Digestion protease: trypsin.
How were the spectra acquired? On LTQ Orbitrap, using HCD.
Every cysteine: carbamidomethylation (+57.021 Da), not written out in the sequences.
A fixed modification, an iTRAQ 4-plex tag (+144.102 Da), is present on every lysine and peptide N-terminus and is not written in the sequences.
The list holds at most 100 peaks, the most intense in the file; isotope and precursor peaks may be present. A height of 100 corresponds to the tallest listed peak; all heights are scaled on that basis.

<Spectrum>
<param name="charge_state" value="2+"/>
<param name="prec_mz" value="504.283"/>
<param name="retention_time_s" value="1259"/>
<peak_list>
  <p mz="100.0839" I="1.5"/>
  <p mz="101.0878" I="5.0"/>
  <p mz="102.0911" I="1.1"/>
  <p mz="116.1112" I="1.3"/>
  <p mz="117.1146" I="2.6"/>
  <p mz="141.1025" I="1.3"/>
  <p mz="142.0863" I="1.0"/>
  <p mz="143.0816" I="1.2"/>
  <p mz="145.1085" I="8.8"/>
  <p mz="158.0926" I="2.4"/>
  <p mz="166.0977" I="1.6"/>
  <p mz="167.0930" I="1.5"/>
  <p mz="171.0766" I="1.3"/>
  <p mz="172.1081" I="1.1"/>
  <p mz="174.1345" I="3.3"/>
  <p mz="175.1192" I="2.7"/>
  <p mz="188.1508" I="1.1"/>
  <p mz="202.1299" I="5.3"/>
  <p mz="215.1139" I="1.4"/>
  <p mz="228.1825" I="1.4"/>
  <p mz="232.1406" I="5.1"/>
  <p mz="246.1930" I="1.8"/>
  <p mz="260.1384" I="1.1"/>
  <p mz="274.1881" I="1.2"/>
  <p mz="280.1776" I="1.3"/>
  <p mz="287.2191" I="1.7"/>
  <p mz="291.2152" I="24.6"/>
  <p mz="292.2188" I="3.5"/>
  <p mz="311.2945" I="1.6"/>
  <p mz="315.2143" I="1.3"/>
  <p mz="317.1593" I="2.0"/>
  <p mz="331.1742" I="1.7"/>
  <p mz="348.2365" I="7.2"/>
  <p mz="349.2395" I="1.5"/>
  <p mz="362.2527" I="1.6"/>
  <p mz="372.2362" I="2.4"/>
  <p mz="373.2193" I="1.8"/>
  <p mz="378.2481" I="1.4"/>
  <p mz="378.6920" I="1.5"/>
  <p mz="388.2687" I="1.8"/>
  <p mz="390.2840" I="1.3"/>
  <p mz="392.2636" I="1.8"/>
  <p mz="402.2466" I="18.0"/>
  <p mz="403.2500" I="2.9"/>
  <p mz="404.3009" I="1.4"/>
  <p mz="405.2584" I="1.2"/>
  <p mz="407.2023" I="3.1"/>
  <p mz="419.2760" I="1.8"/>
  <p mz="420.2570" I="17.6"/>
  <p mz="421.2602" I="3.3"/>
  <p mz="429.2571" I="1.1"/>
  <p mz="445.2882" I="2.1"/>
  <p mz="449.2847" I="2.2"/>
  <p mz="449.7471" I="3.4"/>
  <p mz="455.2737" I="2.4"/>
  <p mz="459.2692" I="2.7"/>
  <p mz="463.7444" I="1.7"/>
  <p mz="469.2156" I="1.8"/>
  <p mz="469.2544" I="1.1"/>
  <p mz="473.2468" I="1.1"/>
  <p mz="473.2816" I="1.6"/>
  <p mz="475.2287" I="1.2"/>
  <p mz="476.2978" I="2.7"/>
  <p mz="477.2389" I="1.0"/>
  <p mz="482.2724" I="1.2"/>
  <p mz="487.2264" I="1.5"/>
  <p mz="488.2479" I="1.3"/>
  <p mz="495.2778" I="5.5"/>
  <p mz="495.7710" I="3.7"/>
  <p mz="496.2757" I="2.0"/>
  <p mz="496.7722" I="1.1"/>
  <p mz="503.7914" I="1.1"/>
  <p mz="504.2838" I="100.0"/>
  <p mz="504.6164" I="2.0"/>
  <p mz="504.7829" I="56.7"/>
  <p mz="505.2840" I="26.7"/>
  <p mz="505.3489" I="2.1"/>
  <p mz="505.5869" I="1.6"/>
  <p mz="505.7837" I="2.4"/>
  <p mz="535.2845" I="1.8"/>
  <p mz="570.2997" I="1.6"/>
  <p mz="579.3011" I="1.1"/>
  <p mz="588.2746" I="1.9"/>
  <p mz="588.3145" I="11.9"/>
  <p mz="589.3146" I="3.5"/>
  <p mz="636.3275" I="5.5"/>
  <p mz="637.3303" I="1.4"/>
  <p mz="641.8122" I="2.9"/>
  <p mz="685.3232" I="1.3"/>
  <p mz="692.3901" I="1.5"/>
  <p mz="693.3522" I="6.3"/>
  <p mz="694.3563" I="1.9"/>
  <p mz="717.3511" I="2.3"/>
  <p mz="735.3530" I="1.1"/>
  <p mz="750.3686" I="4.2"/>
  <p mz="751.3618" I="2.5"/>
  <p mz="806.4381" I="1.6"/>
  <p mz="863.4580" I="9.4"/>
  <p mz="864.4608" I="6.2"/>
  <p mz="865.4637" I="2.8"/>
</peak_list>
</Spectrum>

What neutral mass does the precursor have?
Neutral mass = 2 × (m/z − 1.00728) = 1006.551 Da.

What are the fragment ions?
m/z 291.2152: y_1
m/z 420.2570: y_2
m/z 535.2845: y_3
m/z 636.3275: y_4
m/z 693.3522: y_5
m/z 806.4381: y_6
m/z 202.1299: b_1
m/z 315.2143: b_2
m/z 372.2362: b_3
m/z 473.2816: b_4
m/z 588.3145: b_5
m/z 717.3511: b_6
m/z 274.1881: y_1-NH3
m/z 402.2466: y_2-H2O
m/z 455.2737: b_4-H2O
m/z 570.2997: b_5-H2O
m/z 174.1345: a_1
m/z 287.2191: a_2
m/z 445.2882: a_4
m/z 495.2778: p-H2O(2+)
m/z 495.7710: p-NH3(2+)
m/z 504.2838: p(2+)
m/z 145.1085: whole tag
m/z 116.1112: reporter
m/z 117.1146: reporter
m/z 292.2188: y_1 M+1
m/z 403.2500: y_2-H2O M+1
m/z 421.2602: y_2 M+1
m/z 496.2757: p-NH3(2+) M+1
m/z 504.7829: p(2+) M+1
m/z 505.2840: p(2+) M+2
m/z 505.7837: p(2+) M+3
m/z 589.3146: b_5 M+1
m/z 637.3303: y_4 M+1
m/z 694.3563: y_5 M+1

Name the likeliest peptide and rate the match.
1) GIGTDEK (98%)

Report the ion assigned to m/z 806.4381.
The peak at m/z 806.4381 is y_6: the last 6 residues (IGTDEK), charge 1+.

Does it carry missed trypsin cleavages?
No missed cleavages.